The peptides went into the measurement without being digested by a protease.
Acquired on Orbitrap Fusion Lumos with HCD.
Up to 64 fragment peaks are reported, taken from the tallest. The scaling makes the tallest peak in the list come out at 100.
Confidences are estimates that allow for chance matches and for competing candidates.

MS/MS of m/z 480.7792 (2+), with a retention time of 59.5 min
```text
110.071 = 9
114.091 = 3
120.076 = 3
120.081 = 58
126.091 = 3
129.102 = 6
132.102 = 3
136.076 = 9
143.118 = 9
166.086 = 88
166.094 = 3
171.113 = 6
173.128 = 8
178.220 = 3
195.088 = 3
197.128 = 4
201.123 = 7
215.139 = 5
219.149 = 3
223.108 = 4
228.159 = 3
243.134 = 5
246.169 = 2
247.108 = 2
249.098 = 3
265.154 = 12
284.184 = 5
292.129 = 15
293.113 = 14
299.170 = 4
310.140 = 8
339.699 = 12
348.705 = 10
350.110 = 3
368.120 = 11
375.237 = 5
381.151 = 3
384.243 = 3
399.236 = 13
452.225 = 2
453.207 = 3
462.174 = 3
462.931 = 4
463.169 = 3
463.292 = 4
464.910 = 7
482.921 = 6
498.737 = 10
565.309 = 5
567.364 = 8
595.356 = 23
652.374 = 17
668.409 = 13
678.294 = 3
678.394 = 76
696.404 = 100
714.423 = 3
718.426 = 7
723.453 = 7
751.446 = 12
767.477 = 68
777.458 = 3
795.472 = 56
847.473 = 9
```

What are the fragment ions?
166.086: y1
265.154: y2
718.426: y6
847.473: y7
243.134: b2
399.236: b3
595.356: b5
696.404: b6
348.705: b6^2+
795.472: b7
678.394: b6-H2O
339.699: b6-H2O^2+
777.458: b7-H2O
215.139: a2
567.364: a5
668.409: a6
767.477: a7
173.128: internal VT-CO
197.128: internal PV
201.123: internal VT
120.081: imm F

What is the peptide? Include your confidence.
IERPVTVF
Est. probability: 99%

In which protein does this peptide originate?
Nuclear factor NF-kappa-B p100 subunit (NFKB2, Q00653), residues 299 to 306.

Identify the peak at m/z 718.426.
It is y6 at m/z 718.426: the last 6 residues (RPVTVF), charge 1+.